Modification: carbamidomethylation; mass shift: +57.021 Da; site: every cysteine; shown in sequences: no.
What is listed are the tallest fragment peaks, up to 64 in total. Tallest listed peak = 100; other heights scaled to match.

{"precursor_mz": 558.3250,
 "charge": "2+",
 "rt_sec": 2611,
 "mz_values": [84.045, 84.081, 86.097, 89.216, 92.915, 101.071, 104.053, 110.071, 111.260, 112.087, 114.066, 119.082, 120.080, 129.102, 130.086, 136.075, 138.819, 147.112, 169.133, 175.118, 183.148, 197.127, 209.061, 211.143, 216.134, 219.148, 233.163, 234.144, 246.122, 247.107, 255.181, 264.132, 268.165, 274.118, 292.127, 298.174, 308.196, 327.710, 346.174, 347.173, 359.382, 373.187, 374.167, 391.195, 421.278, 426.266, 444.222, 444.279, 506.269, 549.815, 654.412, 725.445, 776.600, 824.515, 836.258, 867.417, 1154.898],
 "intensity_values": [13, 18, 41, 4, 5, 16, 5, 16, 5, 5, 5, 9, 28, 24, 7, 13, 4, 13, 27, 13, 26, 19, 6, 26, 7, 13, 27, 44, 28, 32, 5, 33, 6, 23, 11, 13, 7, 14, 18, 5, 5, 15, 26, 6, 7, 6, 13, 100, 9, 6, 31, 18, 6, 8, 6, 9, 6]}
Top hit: QYVAPLPISK
Probability correct: 0.99
Elemental formula: C53H86N12O14
Calculated monoisotopic mass: 1114.6386 Da
Error: -2.9 ppm
Backbone bonds with an ion: 6 of 9
Observed mass: 1114.635 Da
Order not shown by the fragments: Q1-Y2, P5-L6, P7-I8
Fragment assignments: 147.112 (y(1)+), 234.144 (y(2)+), 444.279 (y(4)+), 654.412 (y(6)+), 327.710 (y(6)++), 725.445 (y(7)+), 824.515 (y(8)+), 292.127 (b(2)+), 391.195 (b(3)+), 129.102 (y(1)-H2O+), 130.086 (y(1)-NH3+), 216.134 (y(2)-H2O+), 426.266 (y(4)-H2O+), 274.118 (b(2)-H2O+), 373.187 (b(3)-H2O+), 374.167 (b(3)-NH3+), 444.222 (b(4)-H2O+), 101.071 (a(1)+), 264.132 (a(2)+), 549.815 (precursor-NH3++), 183.148 (internal-PL-CO), 211.143 (internal-PL), 268.165 (internal-VAP), 298.174 (internal-PIS), 308.196 (internal-PLP), 421.278 (internal-PLPI), 84.045 (immonium Q-NH3), 84.081 (immonium K-NH3), 86.097 (immonium L/I), 136.075 (immonium Y)

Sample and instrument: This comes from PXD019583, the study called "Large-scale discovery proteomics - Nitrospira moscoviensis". This sample is of Nitrospira moscoviensis origin. Conditions of this sample: run type: fraction series; strain: M-1; genome: NZ_CP011801.1; material: cells; medium: NOB mineral salts medium with nitrite; setting: membrane bioreactor, steady state; extract: soluble protein fraction, high pH reversed-phase fractionated; fraction: high pH fraction 8. Digestion enzyme: trypsin. Run on Q Exactive.